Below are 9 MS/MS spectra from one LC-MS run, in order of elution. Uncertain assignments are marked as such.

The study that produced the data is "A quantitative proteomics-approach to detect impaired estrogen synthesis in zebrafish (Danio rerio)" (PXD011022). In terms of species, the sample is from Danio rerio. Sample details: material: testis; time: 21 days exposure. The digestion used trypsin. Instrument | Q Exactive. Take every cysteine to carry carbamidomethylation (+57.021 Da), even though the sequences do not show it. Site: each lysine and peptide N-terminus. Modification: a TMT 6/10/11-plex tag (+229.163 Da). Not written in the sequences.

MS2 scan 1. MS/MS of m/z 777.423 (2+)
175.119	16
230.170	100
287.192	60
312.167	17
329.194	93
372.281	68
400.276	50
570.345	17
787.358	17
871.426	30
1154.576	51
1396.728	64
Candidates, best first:
* GLP(ox)GIP(ox)GSVGEPGR [40%]
Marked peaks: {"y1": 175.119, "y3": 329.194, "y9": 871.426, "y12": 1154.576, "b1": 287.192, "b2": 400.276, "b4": 570.345, "y3-NH3": 312.167, "a2": 372.281, "whole tag": 230.170}

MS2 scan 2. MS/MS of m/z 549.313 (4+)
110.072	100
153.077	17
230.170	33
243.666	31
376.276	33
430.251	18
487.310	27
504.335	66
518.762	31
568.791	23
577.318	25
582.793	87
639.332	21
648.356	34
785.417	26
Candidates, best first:
* EAFAHHNQLALQVQK picked at isotope +2 [99%]
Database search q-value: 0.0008 | Organism: Danio rerio | Order not fixed by the main ion series: E1-A2, H6-N7, A10-V13
Marked peaks: {"y1": 376.276, "y2": 504.335, "b2": 430.251, "b3": 577.318, "b4": 648.356, "b5": 785.417, "b7²⁺": 518.762, "b8²⁺": 582.793, "b9²⁺": 639.332, "y2-NH3": 487.310, "imm H": 110.072, "whole tag": 230.170}

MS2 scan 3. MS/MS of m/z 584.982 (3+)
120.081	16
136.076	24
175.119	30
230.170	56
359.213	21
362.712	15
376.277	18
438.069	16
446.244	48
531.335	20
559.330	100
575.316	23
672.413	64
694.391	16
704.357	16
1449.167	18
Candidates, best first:
* ESLLVNYEELASR picked at isotope +1 [99%]
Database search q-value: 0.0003 | Organism: Danio rerio | Order not fixed by the main ion series: V5-Y7, E9-S12
Marked peaks: {"y1": 175.119, "y5": 575.316, "y6": 704.357, "b1": 359.213, "b2": 446.244, "b3": 559.330, "b4": 672.413, "a3": 531.335, "imm Y": 136.076, "whole tag": 230.170}

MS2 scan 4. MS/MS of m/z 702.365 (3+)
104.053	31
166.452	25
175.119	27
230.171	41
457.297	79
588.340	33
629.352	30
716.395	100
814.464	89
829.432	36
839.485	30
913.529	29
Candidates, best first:
* IGGMQMDTVLAEGLHFR picked at isotope +1 [90%]
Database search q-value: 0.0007 | Organism: Danio rerio | Order not fixed by the main ion series: I1-G3, M6-L10, A11-E12, G13-F16
Marked peaks: {"y1": 175.119, "y5": 629.352, "y7": 829.432, "b3": 457.297, "b4": 588.340, "b5": 716.395, "imm M": 104.053, "whole tag": 230.171}

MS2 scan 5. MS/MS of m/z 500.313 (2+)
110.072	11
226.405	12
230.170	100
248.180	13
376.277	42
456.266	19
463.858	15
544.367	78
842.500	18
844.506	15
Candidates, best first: none found

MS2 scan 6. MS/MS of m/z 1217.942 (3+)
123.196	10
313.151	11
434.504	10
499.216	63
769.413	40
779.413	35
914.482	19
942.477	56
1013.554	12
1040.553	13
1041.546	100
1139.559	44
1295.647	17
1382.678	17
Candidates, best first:
* SYIEGYVPSQADIAVFDALSGVPSADLCHALR picked at isotope +1 [50%]
* SYIEGYVPSQ(deam)ADIAVFDALSGVPSADLCHALR [10%]
The 1 Da shift has two readings: isotope or deamidation.
Marked peaks, assuming the first: {"y6": 769.413, "y10": 1139.559, "y12": 1295.647, "y13": 1382.678, "b5": 779.413, "b6": 942.477, "b7": 1041.546, "a6": 914.482, "a7": 1013.554, "int. PSQ": 313.151, "int. PSQAD": 499.216}

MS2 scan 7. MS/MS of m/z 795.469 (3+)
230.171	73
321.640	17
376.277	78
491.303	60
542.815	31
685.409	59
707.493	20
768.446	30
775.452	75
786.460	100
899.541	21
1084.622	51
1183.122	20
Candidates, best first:
* EVLNTINALLGQLGNIDK picked at isotope +1 [90%]
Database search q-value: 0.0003 | Organism: Danio rerio | Order not fixed by the main ion series: E1-N4, N7-A8, L9-L13, G14-I16
Marked peaks: {"y1": 376.277, "y2": 491.303, "y5": 775.452, "b4": 685.409, "b5": 786.460, "b6": 899.541, "b8": 1084.622, "b5-H2O": 768.446, "whole tag": 230.171}

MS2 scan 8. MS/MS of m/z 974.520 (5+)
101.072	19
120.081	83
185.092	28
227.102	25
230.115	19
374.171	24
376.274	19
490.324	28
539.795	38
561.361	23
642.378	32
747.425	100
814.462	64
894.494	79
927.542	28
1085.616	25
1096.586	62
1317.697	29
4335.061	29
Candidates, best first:
* FLAGEFTTPEFIQTLVIALQMVTADIETIQMTASLATHEK picked at isotope +1 [85%]
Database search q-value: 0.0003 | Organism: Danio rerio | Order not fixed by the main ion series: F1-L2, G4-E5, P9-Q30, M31-T32, A33-S34, A36-T37, H38-E39
Marked peaks: {"y1": 376.274, "y3": 642.378, "y5": 814.462, "y6": 927.542, "y8": 1085.616, "y10": 1317.697, "b2": 490.324, "b3": 561.361, "b5": 747.425, "b6": 894.494, "b8": 1096.586, "int. PE": 227.102, "int. QT": 230.115, "int. PEF": 374.171, "imm Q": 101.072, "imm F": 120.081}

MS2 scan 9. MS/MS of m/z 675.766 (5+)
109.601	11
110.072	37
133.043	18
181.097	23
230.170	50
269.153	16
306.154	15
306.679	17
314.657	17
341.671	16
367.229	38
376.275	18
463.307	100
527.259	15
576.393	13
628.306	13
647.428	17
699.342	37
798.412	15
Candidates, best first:
* HCTAVPTCPAELLRPIHEIATEAISK picked at isotope +2 [90%]
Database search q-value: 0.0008 | Organism: Danio rerio | Order not fixed by the main ion series: P6-E22
Marked peaks: {"y1": 376.275, "y2": 463.307, "y3": 576.393, "y4": 647.428, "b1": 367.229, "b2": 527.259, "b3": 628.306, "b3²⁺": 314.657, "b4": 699.342, "b5": 798.412, "imm H": 110.072, "imm C(cam)": 133.043, "whole tag": 230.170}